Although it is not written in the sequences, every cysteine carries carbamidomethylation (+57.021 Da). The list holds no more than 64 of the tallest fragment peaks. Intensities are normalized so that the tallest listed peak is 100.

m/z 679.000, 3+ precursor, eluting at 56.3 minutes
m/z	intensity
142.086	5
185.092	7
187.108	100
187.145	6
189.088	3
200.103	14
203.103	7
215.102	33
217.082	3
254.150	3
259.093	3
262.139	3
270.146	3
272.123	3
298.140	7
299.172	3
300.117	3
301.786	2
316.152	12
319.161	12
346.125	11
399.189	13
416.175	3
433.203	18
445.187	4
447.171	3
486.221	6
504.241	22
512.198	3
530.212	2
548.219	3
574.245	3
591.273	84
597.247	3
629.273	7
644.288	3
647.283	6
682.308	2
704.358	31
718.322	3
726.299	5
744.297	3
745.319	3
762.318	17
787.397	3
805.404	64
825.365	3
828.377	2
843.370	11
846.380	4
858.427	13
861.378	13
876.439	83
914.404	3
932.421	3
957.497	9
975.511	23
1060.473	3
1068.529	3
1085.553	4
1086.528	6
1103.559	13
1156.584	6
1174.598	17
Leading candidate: DVTTSEEVAQVATISANGDK, probability 0.99
PTMs: none
Calculated monoisotopic mass: 2033.9753 Da
Intensity explained: 90%
Bond coverage: 14 of 19
Neutral mass: 2033.978 Da
Peak annotations: y_2 (262.14), y_3 (319.16), y_4 (433.20), y_5 (504.24), y_6 (591.27), y_7 (704.36), y_8 (805.40), y_9 (876.44), y_10 (975.51), y_11 (1103.56), y_12 (1174.60), b_2 (215.10), b_3 (316.15), b_7 (762.32), b_8 (861.38), b_9 (932.42), b_10 (1060.47), y_4-NH3 (416.18), y_6-NH3 (574.25), y_8-H2O (787.40), y_9-H2O (858.43), y_10-H2O (957.50), y_11-H2O (1085.55), y_11-NH3 (1086.53), y_12-H2O (1156.58), b_3-H2O (298.14), b_4-H2O (399.19), b_5-H2O (486.22), b_7-H2O (744.30), b_8-H2O (843.37), b_9-H2O (914.40), a_2 (187.11), internal TT-H2O (185.09), internal TS (189.09), internal AQ (200.10), internal TT (203.10), internal SE (217.08), internal EE (259.09), internal VAQ (299.17), internal SEE (346.13), internal TSEE (447.17)

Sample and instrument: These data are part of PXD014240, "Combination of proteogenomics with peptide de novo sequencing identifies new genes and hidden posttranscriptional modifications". This one is from Sordaria macrospora. Sample conditions: strain: R19027 (wild type); genotype: wild type; genome: PRJNA391581; material: mycelium; time: 7 days; medium: BMM liquid medium; method: trypsin digestion, pH 8. Proteolysis: trypsin.